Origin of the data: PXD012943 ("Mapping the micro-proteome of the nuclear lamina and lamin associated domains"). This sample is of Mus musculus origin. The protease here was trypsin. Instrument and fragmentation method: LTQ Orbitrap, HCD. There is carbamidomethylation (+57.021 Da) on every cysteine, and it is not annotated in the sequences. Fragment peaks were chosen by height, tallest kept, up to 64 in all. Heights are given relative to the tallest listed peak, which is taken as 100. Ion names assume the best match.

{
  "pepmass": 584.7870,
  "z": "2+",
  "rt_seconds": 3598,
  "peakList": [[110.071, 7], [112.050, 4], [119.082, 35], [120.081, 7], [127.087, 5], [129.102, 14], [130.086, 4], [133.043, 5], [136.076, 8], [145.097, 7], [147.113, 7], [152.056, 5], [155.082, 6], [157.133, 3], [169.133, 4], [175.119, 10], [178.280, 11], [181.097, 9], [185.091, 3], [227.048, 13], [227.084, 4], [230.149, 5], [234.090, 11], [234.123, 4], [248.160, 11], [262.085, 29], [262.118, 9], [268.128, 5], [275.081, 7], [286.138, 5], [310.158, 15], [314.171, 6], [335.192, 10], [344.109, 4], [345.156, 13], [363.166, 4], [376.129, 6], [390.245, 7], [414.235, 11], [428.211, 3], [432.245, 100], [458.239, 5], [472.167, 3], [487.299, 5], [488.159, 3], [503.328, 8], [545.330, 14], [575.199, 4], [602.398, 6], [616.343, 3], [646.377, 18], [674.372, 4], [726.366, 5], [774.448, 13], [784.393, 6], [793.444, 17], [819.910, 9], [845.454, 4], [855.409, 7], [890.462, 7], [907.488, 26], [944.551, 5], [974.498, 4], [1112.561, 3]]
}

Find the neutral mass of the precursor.
1167.559 Da [(m/z − 1.00728) × 2].

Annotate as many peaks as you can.
y4 (432.245); b2 (262.085); y8 (907.488); y6 (646.377); y7 (793.444); y5 (545.330); y1-H2O (129.102); NFT-H2O internal (345.156); y2 (248.160); y4-H2O (414.235); a2 (234.090); y3 (335.192); NF internal (262.118); imm(F) (120.081); y8-NH3 (890.462); CN internal (275.081); y1 (147.113); b3 (376.129); PST-H2O internal (268.128); PST internal (286.138); imm(C(cam)) (133.043); y2-H2O (230.149); NF-CO internal (234.123); NFT internal (363.166); y1-NH3 (130.086); PS internal (185.091)

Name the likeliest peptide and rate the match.
TCNFTLPSTK - confident, 99%

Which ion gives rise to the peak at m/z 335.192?
Identity of m/z 335.192: y3 - the last 3 residues (STK), charge 1+.

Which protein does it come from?
WD repeat-containing protein 75 (Wdr75, Q3U821), residues 187 to 196.